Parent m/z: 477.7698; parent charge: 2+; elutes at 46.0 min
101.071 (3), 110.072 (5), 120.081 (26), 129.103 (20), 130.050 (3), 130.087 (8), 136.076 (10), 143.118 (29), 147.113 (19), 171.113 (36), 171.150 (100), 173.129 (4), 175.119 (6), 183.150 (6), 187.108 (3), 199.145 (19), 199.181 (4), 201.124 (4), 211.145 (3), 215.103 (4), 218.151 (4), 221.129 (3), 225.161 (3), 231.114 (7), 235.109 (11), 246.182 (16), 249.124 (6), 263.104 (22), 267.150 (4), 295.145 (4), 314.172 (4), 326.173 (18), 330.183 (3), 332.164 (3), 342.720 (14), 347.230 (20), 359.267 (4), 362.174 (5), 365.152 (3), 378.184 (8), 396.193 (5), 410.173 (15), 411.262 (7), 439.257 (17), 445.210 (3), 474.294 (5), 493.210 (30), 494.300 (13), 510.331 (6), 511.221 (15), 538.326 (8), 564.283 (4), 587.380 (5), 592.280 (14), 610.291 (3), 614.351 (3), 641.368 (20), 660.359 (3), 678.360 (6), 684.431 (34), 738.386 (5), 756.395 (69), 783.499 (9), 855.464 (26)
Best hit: VVDFFTVK
Confidence: confident, 99%
Alternatives: none in contention
Modifications: none | Elemental formula: C47H71N9O12 | Explained intensity: 61% | Backbone bonds with an ion: 7 of 7 | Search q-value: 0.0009 | Neutral mass: 953.525 Da
Matched peaks:
| m/z | ion |
|---|---|
| 171.150 | a2 |
| 756.395 | y6 |
| 855.464 | y7 |
| 120.081 | imm F |
| 263.104 | int(DF) |
| 347.230 | y3 |
| 129.103 | y1-18 |
| 641.368 | y5 |
| 147.113 | y1 |
| 199.145 | b2 |
| 246.182 | y2 |
| 511.221 | int(DFFT) |
| 410.173 | int(DFF) |
| 494.300 | y4 |
| 235.109 | int(DF-28) |
| 130.087 | y1-17 |
| 378.184 | int(FFT-18) |
| 231.114 | int(FT-18) |
| 249.124 | int(FT) |
| 738.386 | y6-18 |
| 362.174 | int(VDF) |
| 396.193 | int(FFT) |
| 201.124 | int(TV) |
| 267.150 | int(FF-28) |
| 173.129 | int(TV-28) |
| 314.172 | b3 |
| 295.145 | int(FF) |
| 215.103 | int(VD) |
| 221.129 | int(FT-28) |
| 187.108 | int(VD-28) |

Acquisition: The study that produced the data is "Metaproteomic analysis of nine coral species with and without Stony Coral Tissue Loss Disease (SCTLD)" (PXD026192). Sample conditions: organism: Pseudodiploria strigosa; material: coral nubbin (tissue with skeleton). The protease used was trypsin. Source instrument: Orbitrap Fusion Lumos.